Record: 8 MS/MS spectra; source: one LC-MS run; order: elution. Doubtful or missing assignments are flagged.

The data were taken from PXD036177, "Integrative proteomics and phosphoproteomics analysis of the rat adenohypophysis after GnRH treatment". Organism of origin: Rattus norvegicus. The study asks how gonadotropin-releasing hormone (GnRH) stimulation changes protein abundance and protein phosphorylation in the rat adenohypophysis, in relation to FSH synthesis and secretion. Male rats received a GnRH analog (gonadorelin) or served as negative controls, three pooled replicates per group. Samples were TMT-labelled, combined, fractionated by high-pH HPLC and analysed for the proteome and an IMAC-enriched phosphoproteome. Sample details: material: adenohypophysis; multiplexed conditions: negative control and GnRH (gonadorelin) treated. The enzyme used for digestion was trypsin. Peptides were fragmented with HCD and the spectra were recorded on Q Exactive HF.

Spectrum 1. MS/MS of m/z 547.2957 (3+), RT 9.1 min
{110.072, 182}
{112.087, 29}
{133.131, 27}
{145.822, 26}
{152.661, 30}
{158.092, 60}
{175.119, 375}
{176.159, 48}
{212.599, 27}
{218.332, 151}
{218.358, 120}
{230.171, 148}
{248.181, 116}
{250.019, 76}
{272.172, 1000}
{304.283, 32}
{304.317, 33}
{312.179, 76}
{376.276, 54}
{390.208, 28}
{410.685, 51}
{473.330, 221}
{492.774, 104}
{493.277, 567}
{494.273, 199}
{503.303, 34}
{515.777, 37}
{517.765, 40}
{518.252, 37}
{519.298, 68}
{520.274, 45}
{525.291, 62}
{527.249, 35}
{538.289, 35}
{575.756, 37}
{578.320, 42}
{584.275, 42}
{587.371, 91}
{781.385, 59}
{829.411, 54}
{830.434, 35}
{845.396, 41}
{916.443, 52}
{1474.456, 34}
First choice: [TMT6plex]-SNFHNSHNPK[TMT6plex]
Confidence: 85%
Next best: another sequence or form, 15%
Elemental formula: C66[13C]8H112N20[15N]2O20 | Observed mass: 1638.865 Da
Interpreted peaks:
{110.072, 182} [imm. H]
{112.087, 29} [n/a]
{133.131, 27} [n/a]
{145.822, 26} [n/a]
{152.661, 30} [n/a]
{158.092, 60} [n/a]
{175.119, 375} [n/a]
{176.159, 48} [n/a]
{212.599, 27} [n/a]
{218.332, 151} [n/a]
{218.358, 120} [n/a]
{230.171, 148} [intact tag]
{248.181, 116} [n/a]
{250.019, 76} [n/a]
{272.172, 1000} [n/a]
{304.283, 32} [n/a]
{304.317, 33} [n/a]
{312.179, 76} [n/a]
{376.276, 54} [y1]
{390.208, 28} [n/a]
{410.685, 51} [n/a]
{473.330, 221} [y2]
{492.774, 104} [n/a]
{493.277, 567} [n/a]
{494.273, 199} [n/a]
{503.303, 34} [n/a]
{515.777, 37} [n/a]
{517.765, 40} [n/a]
{518.252, 37} [b7-H2O++]
{519.298, 68} [n/a]
{520.274, 45} [n/a]
{525.291, 62} [n/a]
{527.249, 35} [b7++]
{538.289, 35} [n/a]
{575.756, 37} [b8-NH3++]
{578.320, 42} [b3]
{584.275, 42} [b8++]
{587.371, 91} [y3]
{781.385, 59} [n/a]
{829.411, 54} [b5]
{830.434, 35} [n/a]
{845.396, 41} [n/a]
{916.443, 52} [b6]
{1474.456, 34} [n/a]

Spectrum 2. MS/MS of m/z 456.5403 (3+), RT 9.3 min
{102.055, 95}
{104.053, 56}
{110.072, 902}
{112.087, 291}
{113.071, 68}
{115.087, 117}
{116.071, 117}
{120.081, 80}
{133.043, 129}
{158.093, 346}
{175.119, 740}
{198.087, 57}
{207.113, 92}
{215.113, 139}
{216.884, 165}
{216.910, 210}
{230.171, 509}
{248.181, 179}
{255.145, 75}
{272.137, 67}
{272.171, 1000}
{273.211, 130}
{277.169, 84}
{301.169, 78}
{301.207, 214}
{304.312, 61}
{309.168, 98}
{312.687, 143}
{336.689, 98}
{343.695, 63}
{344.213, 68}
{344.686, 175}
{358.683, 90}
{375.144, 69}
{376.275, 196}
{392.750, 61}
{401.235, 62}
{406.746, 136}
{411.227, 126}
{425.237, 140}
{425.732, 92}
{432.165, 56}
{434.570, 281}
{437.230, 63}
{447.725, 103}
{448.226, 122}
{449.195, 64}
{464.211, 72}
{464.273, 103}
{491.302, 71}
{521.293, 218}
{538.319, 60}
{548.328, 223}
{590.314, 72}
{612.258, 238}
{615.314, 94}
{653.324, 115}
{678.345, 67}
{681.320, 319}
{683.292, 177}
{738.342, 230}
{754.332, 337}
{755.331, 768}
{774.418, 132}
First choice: none found
Observed mass: 1366.599 Da

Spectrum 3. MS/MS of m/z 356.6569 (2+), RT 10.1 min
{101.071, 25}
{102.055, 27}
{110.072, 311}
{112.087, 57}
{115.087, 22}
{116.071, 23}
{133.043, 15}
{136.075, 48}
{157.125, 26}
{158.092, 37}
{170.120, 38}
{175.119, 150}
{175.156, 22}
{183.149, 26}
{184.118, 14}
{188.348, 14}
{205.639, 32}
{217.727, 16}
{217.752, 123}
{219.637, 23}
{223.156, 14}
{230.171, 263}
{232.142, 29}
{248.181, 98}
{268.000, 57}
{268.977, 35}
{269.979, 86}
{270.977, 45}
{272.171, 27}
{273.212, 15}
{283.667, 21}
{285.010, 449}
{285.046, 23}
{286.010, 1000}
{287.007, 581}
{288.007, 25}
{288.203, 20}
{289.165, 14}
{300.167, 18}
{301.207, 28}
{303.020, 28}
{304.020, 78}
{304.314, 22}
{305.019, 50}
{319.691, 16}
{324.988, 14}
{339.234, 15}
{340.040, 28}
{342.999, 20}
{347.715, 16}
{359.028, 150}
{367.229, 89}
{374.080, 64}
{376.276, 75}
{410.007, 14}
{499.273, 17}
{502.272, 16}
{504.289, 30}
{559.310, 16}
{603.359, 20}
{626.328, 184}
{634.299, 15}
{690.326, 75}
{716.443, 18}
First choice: not identified
Observed mass: 711.299 Da

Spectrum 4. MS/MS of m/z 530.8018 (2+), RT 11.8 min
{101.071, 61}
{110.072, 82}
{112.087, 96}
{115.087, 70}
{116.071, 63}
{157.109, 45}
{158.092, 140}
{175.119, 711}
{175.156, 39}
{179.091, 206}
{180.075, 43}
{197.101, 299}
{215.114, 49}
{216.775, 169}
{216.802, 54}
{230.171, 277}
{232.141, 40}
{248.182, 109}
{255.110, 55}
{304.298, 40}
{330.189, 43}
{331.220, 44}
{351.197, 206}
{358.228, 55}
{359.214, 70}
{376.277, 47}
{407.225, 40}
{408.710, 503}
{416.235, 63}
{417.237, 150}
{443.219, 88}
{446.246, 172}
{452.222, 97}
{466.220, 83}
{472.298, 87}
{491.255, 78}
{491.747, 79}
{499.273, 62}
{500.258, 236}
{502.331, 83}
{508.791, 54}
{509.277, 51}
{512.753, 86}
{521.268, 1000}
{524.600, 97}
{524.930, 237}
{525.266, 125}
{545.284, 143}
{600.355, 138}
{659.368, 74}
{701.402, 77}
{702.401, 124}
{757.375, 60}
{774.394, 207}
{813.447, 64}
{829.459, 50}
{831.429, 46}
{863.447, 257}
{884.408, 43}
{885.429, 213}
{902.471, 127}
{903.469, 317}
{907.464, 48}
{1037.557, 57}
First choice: [TMT6plex]-ELQTQGR
Confidence: 75%
Next best: [TMT6plex]-ELTGAQGR, 5%; another sequence or form, 20%
The fragments do not clearly separate these candidates.
Observed mass: 1059.589 Da
Interpreted peaks (top candidate):
{101.071, 61} [imm. Q]
{110.072, 82} [n/a]
{112.087, 96} [imm. R-NH3]
{115.087, 70} [n/a]
{116.071, 63} [n/a]
{157.109, 45} [y1-H2O]
{158.092, 140} [y1-NH3]
{175.119, 711} [y1]
{175.156, 39} [n/a]
{179.091, 206} [n/a]
{180.075, 43} [n/a]
{197.101, 299} [n/a]
{215.114, 49} [y2-NH3]
{216.775, 169} [n/a]
{216.802, 54} [n/a]
{230.171, 277} [intact tag]
{232.141, 40} [y2]
{248.182, 109} [n/a]
{255.110, 55} [n/a]
{304.298, 40} [n/a]
{330.189, 43} [n/a]
{331.220, 44} [a1]
{351.197, 206} [n/a]
{358.228, 55} [n/a]
{359.214, 70} [b1]
{376.277, 47} [n/a]
{407.225, 40} [n/a]
{408.710, 503} [n/a]
{416.235, 63} [n/a]
{417.237, 150} [n/a]
{443.219, 88} [n/a]
{446.246, 172} [n/a]
{452.222, 97} [n/a]
{466.220, 83} [n/a]
{472.298, 87} [b2]
{491.255, 78} [n/a]
{491.747, 79} [n/a]
{499.273, 62} [n/a]
{500.258, 236} [n/a]
{502.331, 83} [n/a]
{508.791, 54} [n/a]
{509.277, 51} [n/a]
{512.753, 86} [n/a]
{521.268, 1000} [n/a]
{524.600, 97} [n/a]
{524.930, 237} [n/a]
{525.266, 125} [n/a]
{545.284, 143} [n/a]
{600.355, 138} [b3]
{659.368, 74} [n/a]
{701.402, 77} [b4]
{702.401, 124} [y6]
{757.375, 60} [n/a]
{774.394, 207} [n/a]
{813.447, 64} [n/a]
{829.459, 50} [b5]
{831.429, 46} [n/a]
{863.447, 257} [n/a]
{884.408, 43} [n/a]
{885.429, 213} [n/a]
{902.471, 127} [n/a]
{903.469, 317} [n/a]
{907.464, 48} [n/a]
{1037.557, 57} [n/a]

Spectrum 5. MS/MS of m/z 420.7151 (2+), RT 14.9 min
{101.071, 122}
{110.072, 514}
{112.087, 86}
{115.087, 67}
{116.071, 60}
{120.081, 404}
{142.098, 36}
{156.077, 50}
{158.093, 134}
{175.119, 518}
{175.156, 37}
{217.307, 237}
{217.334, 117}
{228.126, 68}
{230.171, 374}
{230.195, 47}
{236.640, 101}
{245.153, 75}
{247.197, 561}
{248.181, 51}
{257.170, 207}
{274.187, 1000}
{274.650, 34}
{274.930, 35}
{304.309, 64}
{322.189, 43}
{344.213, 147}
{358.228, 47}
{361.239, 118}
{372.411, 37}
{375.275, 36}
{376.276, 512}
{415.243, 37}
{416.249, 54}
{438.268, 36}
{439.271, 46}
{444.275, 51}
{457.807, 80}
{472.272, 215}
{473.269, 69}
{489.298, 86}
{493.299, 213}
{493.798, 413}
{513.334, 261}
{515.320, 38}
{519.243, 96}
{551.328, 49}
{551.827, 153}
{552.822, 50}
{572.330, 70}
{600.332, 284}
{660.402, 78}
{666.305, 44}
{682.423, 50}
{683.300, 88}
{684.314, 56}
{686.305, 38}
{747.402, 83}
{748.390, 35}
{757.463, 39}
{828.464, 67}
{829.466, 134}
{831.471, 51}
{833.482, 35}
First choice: not identified
Observed mass: 839.416 Da

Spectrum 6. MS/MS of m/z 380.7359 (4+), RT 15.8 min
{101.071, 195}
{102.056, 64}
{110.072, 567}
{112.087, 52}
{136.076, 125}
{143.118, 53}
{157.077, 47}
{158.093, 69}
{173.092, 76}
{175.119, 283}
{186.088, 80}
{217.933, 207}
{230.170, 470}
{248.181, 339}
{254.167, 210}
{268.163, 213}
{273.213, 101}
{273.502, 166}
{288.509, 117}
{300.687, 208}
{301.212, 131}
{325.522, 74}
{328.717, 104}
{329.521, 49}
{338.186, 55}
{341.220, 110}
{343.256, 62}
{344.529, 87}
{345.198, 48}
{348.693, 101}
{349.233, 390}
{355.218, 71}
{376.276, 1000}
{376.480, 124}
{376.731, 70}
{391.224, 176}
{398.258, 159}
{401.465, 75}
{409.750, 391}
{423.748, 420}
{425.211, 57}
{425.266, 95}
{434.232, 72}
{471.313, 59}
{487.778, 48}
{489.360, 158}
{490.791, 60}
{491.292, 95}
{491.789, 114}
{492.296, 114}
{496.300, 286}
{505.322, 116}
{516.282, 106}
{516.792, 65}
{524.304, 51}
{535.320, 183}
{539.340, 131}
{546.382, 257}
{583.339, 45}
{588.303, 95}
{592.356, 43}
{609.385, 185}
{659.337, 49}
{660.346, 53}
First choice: none found
Observed mass: 1518.914 Da

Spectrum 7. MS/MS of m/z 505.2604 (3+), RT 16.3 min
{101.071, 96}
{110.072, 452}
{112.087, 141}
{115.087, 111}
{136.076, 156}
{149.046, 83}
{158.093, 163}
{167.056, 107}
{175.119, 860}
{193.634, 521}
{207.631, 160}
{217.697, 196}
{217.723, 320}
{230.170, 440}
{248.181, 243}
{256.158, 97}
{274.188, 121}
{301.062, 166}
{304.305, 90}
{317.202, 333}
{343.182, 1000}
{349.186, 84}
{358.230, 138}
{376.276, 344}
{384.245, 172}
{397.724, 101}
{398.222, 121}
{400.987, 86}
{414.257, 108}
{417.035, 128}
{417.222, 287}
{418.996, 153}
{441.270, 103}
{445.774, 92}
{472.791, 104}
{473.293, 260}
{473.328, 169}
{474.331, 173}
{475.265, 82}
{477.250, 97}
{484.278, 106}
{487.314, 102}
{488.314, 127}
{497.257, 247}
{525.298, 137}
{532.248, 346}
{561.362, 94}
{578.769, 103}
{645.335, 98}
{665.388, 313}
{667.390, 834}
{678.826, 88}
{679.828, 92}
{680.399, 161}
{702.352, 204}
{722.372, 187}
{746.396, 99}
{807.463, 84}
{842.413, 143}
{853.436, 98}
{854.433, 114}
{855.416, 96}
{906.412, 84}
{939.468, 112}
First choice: no peptide assigned
Observed mass: 1512.759 Da

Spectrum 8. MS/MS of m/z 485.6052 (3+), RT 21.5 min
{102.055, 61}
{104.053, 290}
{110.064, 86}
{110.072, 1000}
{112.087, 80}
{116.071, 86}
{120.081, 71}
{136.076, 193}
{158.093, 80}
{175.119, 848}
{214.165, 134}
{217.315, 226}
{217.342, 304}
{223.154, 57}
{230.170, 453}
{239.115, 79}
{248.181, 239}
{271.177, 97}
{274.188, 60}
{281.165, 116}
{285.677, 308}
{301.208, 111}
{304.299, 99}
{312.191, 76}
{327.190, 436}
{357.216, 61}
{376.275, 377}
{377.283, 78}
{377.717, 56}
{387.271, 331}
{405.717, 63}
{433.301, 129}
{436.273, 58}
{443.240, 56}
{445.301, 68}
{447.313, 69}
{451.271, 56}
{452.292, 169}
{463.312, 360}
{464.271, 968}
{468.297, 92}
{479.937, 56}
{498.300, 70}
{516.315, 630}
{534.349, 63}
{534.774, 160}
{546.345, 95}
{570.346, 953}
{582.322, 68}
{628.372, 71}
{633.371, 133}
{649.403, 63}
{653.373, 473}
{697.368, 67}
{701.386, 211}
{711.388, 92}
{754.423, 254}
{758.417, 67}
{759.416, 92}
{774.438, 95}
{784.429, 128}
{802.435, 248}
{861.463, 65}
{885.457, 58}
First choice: unassigned
Observed mass: 1453.794 Da